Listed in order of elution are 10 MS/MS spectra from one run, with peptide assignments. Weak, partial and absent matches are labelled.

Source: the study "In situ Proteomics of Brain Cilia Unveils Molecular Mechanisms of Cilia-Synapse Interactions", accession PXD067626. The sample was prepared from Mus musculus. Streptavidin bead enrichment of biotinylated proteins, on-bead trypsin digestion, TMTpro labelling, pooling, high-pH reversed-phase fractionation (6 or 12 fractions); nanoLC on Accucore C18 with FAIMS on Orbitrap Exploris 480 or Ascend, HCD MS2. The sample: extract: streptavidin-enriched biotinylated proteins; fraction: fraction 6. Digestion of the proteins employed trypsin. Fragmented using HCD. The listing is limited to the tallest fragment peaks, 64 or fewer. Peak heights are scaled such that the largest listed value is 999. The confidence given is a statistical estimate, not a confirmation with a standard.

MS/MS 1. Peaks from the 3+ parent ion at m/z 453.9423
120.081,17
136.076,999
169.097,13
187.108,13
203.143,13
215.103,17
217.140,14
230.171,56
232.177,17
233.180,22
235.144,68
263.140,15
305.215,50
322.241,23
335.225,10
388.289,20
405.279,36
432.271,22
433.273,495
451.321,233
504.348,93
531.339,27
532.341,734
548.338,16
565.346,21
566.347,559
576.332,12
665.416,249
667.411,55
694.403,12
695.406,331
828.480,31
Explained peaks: 136.08 Imm-Y | 235.14 int(VY-CO) | 263.14 int(VY) | 305.22 tag ion | 405.28 a2+ | 433.27 b2+ | 451.32 y1+ | 504.35 a3+ | 532.34 b3+ | 548.34 y2-H2O+ | 566.35 y2+ | 667.41 a4+ | 695.41 b4+
Proposed peptide: (tmtpro)-AGVYPDK(tmtpro) with an M+2 precursor (90%)

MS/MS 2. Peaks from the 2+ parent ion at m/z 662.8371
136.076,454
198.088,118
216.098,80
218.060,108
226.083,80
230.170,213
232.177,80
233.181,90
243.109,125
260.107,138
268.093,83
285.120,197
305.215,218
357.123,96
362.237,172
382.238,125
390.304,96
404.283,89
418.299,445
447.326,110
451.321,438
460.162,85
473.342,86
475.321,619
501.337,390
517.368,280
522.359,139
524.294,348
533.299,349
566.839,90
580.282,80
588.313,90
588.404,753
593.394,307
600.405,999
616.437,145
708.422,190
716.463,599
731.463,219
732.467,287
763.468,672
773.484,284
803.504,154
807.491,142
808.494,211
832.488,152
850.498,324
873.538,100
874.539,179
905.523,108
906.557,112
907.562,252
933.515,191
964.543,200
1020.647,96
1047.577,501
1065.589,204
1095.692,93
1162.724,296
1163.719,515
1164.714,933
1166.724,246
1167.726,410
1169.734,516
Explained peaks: 260.11 y2-H2O+ | 305.22 tag ion | 362.24 b1+ | 447.33 a2+ | 475.32 b2+ | 588.40 b3+ | 716.46 b4+ | 773.48 b5+ | 905.52 a6+ | 933.52 b6+
Proposed peptide: (tmtpro)-GILQGC(cam)NQM (99%)

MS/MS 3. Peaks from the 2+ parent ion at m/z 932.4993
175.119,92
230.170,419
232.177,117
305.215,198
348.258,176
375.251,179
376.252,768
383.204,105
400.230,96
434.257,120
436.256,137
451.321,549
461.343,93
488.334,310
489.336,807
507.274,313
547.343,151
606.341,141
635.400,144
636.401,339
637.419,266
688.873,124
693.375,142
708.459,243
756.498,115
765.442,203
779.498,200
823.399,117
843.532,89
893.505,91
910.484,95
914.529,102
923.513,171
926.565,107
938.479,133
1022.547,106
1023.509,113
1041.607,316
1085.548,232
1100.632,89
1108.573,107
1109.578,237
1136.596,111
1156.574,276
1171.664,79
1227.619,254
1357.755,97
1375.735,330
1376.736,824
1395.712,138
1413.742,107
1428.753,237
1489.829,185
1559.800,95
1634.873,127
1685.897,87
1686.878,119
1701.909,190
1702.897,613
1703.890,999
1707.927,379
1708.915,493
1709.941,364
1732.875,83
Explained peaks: 175.12 y1+ | 305.22 tag ion | 383.20 y3-NH3+ | 400.23 y3+ | 436.26 b1+ | 823.40 b5+ | 1023.51 b7+ | 1041.61 y10+ | 1136.60 b8+ | 1428.75 y14+
Proposed peptide: (tmtpro)-MGTNDTVIGGTLPQR (80%)

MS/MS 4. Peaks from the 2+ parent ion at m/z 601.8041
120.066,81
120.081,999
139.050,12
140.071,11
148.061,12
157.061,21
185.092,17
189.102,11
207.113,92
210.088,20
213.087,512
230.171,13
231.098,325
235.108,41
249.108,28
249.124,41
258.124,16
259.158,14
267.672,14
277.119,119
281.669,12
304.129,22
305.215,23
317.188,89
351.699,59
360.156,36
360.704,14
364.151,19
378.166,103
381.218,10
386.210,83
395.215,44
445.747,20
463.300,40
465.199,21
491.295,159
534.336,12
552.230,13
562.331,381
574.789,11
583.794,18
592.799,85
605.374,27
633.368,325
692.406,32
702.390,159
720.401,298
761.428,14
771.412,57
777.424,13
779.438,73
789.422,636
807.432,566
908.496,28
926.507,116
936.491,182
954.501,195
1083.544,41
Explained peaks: 120.07 y1+ | 120.08 Imm-F | 207.11 int(SF-CO) | 231.10 y2-H2O+ | 235.11 int(SF) | 249.11 y2+ | 249.12 int(FE-CO) | 277.12 int(FE) | 305.22 tag ion | 364.15 int(SFE) | 378.17 y3-H2O+ | 463.30 a1+ | 465.20 y4-H2O+ | 491.30 b1+ | 534.34 a2+ | 552.23 y5-H2O+ | 562.33 b2+ | 592.80 precursor-H2O++ | 605.37 a3+ | 633.37 b3+ | 692.41 a4+ | 702.39 b4-H2O+ | 720.40 b4+ | 779.44 a5+ | 789.42 b5-H2O+ | 807.43 b5+ | 926.51 a6+ | 936.49 b6-H2O+ | 954.50 b6+ | 1083.54 b7+
Proposed peptide: (tmtpro)-WAASSFET (99%)

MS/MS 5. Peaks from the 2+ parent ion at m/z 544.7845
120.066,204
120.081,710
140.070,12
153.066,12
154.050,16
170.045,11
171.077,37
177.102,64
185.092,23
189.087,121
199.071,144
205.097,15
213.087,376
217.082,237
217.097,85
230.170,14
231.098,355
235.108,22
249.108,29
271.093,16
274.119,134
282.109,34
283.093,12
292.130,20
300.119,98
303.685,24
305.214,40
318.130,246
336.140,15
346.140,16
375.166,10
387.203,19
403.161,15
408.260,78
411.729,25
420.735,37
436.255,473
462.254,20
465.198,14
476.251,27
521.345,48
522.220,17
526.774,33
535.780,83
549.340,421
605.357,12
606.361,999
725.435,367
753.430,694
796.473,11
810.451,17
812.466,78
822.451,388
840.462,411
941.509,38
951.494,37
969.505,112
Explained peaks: 120.07 y1+ | 120.08 Imm-F | 177.10 int(GF-CO) | 189.09 int(SE-CO) | 199.07 int(SE-H2O) | 205.10 int(GF) | 217.08 int(SE) | 217.10 int(FS-H2O) | 231.10 y2-H2O+ | 235.11 int(FS) | 249.11 y2+ | 274.12 int(GFS-H2O) | 292.13 int(GFS) | 305.21 tag ion | 318.13 y3-H2O+ | 336.14 y3+ | 408.26 a1+ | 436.26 b1+ | 465.20 y4-H2O+ | 521.35 a2+ | 522.22 y5-H2O+ | 535.78 precursor-H2O++ | 549.34 b2+ | 606.36 b3+ | 725.44 a4+ | 753.43 b4+ | 812.47 a5+ | 822.45 b5-H2O+ | 840.46 b5+ | 941.51 a6+ | 951.49 b6-H2O+ | 969.51 b6+
Proposed peptide: (tmtpro)-MIGFSET (99%)

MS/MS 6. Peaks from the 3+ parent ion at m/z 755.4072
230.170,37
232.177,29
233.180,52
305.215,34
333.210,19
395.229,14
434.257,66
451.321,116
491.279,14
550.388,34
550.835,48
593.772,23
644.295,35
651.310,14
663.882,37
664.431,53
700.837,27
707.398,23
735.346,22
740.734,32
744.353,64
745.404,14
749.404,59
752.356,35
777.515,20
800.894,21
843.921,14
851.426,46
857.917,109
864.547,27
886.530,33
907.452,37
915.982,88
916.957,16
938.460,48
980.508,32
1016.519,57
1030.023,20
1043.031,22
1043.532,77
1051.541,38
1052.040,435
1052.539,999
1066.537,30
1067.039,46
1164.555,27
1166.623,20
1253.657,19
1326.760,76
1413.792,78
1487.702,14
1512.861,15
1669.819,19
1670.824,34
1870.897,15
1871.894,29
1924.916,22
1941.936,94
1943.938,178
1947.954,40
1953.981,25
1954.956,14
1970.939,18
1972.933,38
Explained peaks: no ion series assigned
Proposed peptide: unknown

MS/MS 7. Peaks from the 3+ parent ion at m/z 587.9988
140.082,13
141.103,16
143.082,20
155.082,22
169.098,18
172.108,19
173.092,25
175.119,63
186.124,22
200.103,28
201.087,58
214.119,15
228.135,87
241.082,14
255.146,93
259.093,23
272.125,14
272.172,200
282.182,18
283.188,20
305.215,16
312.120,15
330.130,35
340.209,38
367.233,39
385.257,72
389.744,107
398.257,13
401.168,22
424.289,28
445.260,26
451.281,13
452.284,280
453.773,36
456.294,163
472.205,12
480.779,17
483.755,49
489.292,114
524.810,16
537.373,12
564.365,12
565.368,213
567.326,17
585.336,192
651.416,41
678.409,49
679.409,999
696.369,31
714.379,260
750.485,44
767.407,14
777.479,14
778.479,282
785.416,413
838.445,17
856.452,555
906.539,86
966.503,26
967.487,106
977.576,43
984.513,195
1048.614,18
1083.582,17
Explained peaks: 143.08 int(AA) | 172.11 int(QA-CO) | 173.09 int(AE-CO) | 175.12 y1+ | 186.12 int(NV-CO) | 200.10 int(QA) | 201.09 int(AE) | 214.12 int(NV) | 228.14 int(LN) | 241.08 int(EE-H2O) | 255.15 y2-NH3+ | 259.09 int(EE) | 272.13 int(AAE) | 272.17 y2+ | 282.18 int(ALP) | 305.22 tag ion | 312.12 int(AEE-H2O) | 330.13 int(AEE) | 385.26 y3+ | 401.17 int(AAEE) | 424.29 a1+ | 452.28 b1+ | 456.29 y4+ | 483.76 y9-H2O++ | 537.37 a2+ | 565.37 b2+ | 567.33 y5-H2O+ | 585.34 y5+ | 651.42 a3+ | 679.41 b3+ | 696.37 y6-H2O+ | 714.38 y6+ | 750.49 a4+ | 767.41 y7-H2O+ | 778.48 b4+ | 785.42 y7+ | 838.45 y8-H2O+ | 856.45 y8+ | 906.54 b5+ | 966.50 y9-H2O+ | 967.49 y9-NH3+ | 977.58 b6+ | 984.51 y9+ | 1048.61 b7+ | 1083.58 y10+
Proposed peptide: (tmtpro)-FLNVQAAEEALPR (99%)

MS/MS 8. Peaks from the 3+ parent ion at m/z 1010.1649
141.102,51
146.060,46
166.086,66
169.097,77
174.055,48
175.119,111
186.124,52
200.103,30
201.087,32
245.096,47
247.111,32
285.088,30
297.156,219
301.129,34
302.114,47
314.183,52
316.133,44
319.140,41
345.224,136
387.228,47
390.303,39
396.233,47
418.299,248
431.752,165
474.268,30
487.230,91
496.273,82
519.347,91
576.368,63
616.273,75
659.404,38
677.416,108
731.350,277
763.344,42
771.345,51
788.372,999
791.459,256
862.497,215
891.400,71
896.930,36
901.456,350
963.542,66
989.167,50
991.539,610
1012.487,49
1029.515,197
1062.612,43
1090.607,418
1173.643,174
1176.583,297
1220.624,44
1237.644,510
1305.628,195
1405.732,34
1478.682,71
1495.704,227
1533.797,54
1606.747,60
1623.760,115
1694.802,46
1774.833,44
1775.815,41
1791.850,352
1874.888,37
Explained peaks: 141.10 int(PA-CO) | 169.10 int(PA) | 175.12 y1+ | 200.10 int(AQ) | 201.09 int(AE) | 245.10 int(M(ox)P) | 247.11 int(VM(ox)) | 297.16 int(PAQ) | 316.13 int(M(ox)PA) | 319.14 int(QW(kyn)) | 345.22 y3+ | 390.30 a1+ | 418.30 b1+ | 474.27 y4+ | 487.23 int(PAQW(kyn)) | 519.35 b2+ | 576.37 b3+ | 616.27 int(PAQW(kyn)E) | 659.40 b4-H2O+ | 677.42 b4+ | 731.35 y6+ | 763.34 int(PAQW(kyn)EF) | 771.35 y7-NH3+ | 788.37 y7+ | 791.46 b5+ | 862.50 b6+ | 901.46 y8+ | 963.54 a7+ | 991.54 b7+ | 1012.49 y9-NH3+ | 1029.52 y9+ | 1062.61 a8+ | 1090.61 b8+ | 1173.64 b9-CH4SO+ | 1176.58 y10+ | 1220.62 b9-NH3+ | 1237.64 b9+ | 1305.63 y11+ | 1405.73 b11+ | 1478.68 y12-NH3+ | 1495.70 y12+ | 1533.80 b12+ | 1606.75 y13-NH3+ | 1623.76 y13+ | 1694.80 y14+ | 1774.83 y15-NH3+ | 1791.85 y15+ | 1874.89 y16-CH4SO+
Proposed peptide: (tmtpro)-ITGTNAEVM(ox)PAQW(kyn)EFQIGPC(cam)EGIR (90%)

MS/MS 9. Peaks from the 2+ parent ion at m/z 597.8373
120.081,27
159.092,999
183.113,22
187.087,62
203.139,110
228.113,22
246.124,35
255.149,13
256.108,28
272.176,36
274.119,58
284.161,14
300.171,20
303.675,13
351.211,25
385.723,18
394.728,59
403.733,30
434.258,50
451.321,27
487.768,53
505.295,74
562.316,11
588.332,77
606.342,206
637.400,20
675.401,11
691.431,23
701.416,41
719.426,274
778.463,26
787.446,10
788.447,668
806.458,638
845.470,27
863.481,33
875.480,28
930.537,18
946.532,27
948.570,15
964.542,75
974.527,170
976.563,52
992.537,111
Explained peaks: 159.09 Imm-W | 203.14 y2+ | 246.12 int(SW-CO) | 256.11 int(SW-H2O) | 272.18 int(WL-CO) | 274.12 int(SW) | 300.17 int(WL) | 434.26 b1+ | 505.30 b2+ | 588.33 b3-H2O+ | 606.34 b3+ | 691.43 a4+ | 701.42 b4-H2O+ | 719.43 b4+ | 778.46 a5+ | 788.45 b5-H2O+ | 806.46 b5+ | 964.54 a6+ | 974.53 b6-H2O+ | 992.54 b6+
Proposed peptide: (tmtpro)-EATLSWLA (99%)

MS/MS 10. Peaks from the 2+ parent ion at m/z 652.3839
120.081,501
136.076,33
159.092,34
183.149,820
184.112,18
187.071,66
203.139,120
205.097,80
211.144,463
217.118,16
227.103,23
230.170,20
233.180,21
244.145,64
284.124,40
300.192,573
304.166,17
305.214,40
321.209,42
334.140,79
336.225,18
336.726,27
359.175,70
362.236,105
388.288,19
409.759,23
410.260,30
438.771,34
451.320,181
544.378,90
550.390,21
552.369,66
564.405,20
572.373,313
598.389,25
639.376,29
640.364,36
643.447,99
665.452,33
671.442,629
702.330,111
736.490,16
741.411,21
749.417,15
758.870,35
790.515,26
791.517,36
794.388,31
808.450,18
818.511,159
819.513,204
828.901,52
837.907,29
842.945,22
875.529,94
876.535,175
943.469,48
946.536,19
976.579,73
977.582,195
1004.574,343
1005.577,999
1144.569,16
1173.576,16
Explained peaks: 120.08 Imm-F | 203.14 y2+ | 284.12 int(GEP) | 300.19 y3+ | 304.17 int(VFG) | 305.21 tag ion | 334.14 int(FGE) | 362.24 b1+ | 544.38 a3+ | 572.37 b3+ | 643.45 a4+ | 671.44 b4+ | 790.52 a5+ | 818.51 b5+ | 875.53 b6+ | 976.58 a7+ | 1004.57 b7+
Proposed peptide: (tmtpro)-GPLVFGEPIA (99%)